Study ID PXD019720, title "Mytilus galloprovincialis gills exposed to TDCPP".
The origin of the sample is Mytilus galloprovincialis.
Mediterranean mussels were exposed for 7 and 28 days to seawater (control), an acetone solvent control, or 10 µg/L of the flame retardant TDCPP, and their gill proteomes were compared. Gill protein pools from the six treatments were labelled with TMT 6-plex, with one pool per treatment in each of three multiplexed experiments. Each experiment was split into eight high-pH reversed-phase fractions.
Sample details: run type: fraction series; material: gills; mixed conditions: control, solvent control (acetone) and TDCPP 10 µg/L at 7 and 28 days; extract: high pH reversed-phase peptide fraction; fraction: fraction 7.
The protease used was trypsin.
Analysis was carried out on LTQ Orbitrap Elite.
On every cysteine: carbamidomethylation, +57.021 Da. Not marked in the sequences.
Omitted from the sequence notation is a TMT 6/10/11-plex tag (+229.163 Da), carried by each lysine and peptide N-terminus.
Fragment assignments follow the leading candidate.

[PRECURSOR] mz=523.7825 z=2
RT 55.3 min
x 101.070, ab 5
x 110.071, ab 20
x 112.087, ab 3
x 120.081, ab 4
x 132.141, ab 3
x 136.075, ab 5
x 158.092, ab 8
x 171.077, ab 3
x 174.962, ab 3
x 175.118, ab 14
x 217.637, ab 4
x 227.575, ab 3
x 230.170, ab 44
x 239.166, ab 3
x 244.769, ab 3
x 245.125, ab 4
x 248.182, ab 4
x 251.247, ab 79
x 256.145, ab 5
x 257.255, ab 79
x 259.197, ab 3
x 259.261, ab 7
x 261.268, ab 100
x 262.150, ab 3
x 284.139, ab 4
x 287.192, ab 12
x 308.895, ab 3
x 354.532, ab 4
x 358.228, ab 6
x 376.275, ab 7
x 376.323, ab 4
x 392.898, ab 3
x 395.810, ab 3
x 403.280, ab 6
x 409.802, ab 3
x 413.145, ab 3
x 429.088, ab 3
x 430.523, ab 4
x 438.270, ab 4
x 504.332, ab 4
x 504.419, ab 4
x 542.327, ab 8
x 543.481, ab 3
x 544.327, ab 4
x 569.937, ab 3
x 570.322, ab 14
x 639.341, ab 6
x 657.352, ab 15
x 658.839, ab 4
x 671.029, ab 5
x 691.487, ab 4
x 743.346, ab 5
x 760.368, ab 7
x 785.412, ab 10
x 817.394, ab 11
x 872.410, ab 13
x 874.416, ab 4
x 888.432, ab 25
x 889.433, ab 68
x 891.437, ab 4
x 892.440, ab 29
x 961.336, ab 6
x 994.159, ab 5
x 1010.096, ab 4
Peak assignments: 101.070 immonium Q, 112.087 immonium R-NH3, 158.092 y1-NH3, 175.118 y1, 230.170 intact tag, 245.125 y2-NH3, 259.197 a1, 262.150 y2, 287.192 b1, 542.327 a3, 570.322 b3, 639.341 b4-H2O, 657.352 b4, 743.346 y6-NH3, 760.368 y6, 785.412 b5
Possible sequences:
1. GPWSQSR, fairly confident
Modifications: only the fixed ones
Calculated monoisotopic mass: 1045.5508 Da
Cleavages seen: 5 of 6
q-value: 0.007
Neutral mass: 1045.550 Da
Residues the ladder does not order: P2-W3